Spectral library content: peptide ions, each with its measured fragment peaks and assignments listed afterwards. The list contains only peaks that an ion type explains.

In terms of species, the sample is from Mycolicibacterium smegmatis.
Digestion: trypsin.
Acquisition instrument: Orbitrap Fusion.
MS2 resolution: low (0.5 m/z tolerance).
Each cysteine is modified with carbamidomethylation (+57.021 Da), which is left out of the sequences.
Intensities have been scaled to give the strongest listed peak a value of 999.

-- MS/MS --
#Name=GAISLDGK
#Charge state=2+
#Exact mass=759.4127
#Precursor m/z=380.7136
#mass  Rel. Int.  label
129.07  419  b2
147.11  175  y1
186.17  260  y2-H2O
204.18  999  y2
301.18  171  y3-H2O or a4
319.17  640  y3
414.22  54  y4-H2O
432.25  89  y4
501.24  114  y5-H2O
519.28  687  y5
520.27  116  y5 M+1
632.32  82  y6
Est. probability: 99%

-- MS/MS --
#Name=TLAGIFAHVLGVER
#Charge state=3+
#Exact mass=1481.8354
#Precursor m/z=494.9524
#mass  Rel. Int.  label
120.22  70  immonium F
157.13  37  y1-H2O
175.04  148  y1
187.16  999  a2
215.21  169  b2
405.38  203  y7^2+
440.87  86  y8^2+
460.27  162  y4
514.37  56  y9^2+
573.35  262  y5
574.36  86  y5 M+1
672.45  175  y6
673.48  35  y6 M+1
809.52  248  y7
810.45  88  y7 M+1
880.44  152  y8
881.56  57  y8 M+1
Est. probability: 99%